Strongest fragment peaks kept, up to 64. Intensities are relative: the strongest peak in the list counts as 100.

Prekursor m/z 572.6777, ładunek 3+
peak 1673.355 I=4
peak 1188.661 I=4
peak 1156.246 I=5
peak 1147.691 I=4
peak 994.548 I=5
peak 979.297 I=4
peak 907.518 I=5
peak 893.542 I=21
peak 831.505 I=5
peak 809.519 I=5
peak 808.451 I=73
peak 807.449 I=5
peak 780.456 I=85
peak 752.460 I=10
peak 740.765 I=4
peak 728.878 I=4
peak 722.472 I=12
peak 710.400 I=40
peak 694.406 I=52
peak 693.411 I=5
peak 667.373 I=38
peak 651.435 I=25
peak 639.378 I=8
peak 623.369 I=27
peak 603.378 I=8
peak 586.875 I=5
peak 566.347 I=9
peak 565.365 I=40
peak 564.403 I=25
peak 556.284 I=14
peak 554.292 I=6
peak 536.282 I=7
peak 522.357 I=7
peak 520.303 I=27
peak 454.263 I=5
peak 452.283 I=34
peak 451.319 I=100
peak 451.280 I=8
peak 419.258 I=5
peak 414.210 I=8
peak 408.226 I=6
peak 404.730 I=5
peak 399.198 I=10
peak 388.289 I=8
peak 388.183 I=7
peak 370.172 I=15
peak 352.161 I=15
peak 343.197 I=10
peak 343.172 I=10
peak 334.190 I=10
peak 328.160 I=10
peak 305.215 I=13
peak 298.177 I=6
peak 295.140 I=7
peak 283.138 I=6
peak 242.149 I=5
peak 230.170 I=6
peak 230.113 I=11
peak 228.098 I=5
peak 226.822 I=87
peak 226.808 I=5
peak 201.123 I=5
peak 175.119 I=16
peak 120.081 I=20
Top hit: [TMTpro]-FIENVSASLK[TMTpro], firm, 99%
Theoretical neutral mass: 1715.0115 Da
Precursor error: -0.1 ppm
Cleavages seen: 9 of 9
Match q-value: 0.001
From protein: PilZ domain-containing protein (Bd0760, Q6MPT1)
Protein's organism: Bdellovibrio bacteriovorus
Residues whose order the peaks leave open: none
Peaks accounted for: 451.319 (y1); 564.403 (y2); 651.435 (y3); 722.472 (y4); 452.283 (b1); 565.365 (b2); 694.406 (b3); 808.451 (b4); 907.518 (b5); 994.548 (b6); 780.456 (a4); 120.081 (imm(F)); 305.215 (tag ion)

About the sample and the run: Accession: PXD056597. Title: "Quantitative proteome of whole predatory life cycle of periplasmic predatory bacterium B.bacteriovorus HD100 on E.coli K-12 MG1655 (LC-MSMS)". This sample is of Bdellovibrio bacteriovorus HD100 origin. The sample: strain: HD100 and K-12 MG1655; material: cell pellet; genotype: wild type; medium: Ca/HEPES buffer. Cleavage enzyme: trypsin. The mass spectrometer used for acquisition was Orbitrap Fusion Lumos.